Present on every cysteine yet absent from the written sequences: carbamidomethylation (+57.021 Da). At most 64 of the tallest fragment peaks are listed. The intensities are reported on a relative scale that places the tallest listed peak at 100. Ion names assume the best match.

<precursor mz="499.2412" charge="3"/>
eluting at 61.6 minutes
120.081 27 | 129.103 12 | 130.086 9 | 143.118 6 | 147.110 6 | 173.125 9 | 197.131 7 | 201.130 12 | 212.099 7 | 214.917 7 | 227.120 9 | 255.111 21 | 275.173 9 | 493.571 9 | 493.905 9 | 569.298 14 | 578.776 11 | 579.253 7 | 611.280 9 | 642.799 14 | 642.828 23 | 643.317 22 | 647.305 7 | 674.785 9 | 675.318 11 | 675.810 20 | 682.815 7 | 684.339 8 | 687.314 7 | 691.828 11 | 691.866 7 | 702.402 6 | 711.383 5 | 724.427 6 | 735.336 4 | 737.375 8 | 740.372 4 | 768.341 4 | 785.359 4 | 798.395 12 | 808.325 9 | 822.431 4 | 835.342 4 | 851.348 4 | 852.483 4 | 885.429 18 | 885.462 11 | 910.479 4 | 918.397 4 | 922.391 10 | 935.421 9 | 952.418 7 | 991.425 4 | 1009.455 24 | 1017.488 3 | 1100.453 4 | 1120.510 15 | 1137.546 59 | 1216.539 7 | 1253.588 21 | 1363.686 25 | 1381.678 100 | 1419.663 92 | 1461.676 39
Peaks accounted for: -
Best candidate: no peptide assigned
Observed mass: 1494.702 Da

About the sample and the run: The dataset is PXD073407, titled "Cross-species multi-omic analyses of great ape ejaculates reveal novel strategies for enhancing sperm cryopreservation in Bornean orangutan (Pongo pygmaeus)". The study's record names Pan troglodytes and Pongo pygmaeus. The sample: material: sperm cells. Digested with trypsin. Mass spectrometer used: Orbitrap Fusion.